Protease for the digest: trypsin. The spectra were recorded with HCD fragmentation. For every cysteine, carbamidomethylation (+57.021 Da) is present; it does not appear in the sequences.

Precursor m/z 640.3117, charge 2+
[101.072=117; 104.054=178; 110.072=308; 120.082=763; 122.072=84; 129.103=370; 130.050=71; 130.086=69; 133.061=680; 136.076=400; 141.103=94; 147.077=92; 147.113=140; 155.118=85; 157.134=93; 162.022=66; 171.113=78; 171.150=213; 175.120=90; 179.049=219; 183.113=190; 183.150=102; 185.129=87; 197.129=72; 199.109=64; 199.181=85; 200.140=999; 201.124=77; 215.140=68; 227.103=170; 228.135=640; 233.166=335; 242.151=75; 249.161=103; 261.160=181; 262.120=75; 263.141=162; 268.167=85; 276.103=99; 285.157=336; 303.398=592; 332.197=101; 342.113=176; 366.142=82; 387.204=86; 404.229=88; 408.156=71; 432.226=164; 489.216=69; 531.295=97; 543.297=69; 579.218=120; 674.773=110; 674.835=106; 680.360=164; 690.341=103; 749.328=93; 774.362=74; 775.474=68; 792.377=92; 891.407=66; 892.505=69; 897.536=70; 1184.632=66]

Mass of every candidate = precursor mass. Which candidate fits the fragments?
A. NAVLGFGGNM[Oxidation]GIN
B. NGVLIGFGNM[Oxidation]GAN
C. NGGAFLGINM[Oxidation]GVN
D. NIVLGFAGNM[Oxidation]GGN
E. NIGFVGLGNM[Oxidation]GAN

NIGFVGLGNM[Oxidation]GAN, candidate E. Matched b and y ions: 2 for A, 3 for B, 1 for C, 2 for D and 8 for E.

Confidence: 0.99
Peak labels: 104.054 is immonium M, 120.082 is immonium F, 133.061 is y1+, 200.140 is a2+, 228.135 is b2+, 276.103 is M[Oxidation]GA internal, 285.157 is b3+, 404.229 is a4+, 408.156 is y4+, 432.226 is b4+, 531.295 is b5+, 579.218 is y6+, 749.328 is y8+